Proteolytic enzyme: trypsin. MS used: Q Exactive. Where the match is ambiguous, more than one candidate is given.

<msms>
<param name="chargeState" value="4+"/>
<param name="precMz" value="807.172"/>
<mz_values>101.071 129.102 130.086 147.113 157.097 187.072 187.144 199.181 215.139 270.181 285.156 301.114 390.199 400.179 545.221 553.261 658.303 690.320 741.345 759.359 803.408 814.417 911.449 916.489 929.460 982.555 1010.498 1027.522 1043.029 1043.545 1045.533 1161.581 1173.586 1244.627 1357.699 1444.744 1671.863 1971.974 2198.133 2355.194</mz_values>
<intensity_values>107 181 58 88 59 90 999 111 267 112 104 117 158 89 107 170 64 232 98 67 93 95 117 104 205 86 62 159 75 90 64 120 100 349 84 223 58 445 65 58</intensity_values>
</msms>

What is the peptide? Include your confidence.
TISGDGEVIGVLIGENVQSIAQELIHYGADK
Confidence: very strong, 99%

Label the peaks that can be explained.
147.11 [y1], 390.20 [y4], 553.26 [y5], 690.32 [y6], 803.41 [y7], 916.49 [y8], 1045.53 [y9], 1173.59 [y10], 1244.63 [y11], 1357.70 [y12], 1444.74 [y13], 1671.86 [y15], 1971.97 [y18], 1043.03 [y19++], 2198.13 [y20], 215.14 [b2], 759.36 [b8], 929.46 [b10], 129.10 [y1-H2O], 130.09 [y1-NH3], 1027.52 [y9-H2O], 741.35 [b8-H2O], 911.45 [b10-H2O], 187.14 [a2], 157.10 [GV internal], 187.07 [GE internal], 270.18 [VIG internal], 301.11 [GEN internal], 400.18 [GENV internal], 101.07 [imm(Q)]

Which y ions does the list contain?
y1, y4, y5, y6, y7, y8, y9, y10, y11, y12, y13, y15, y18, y19 and y20.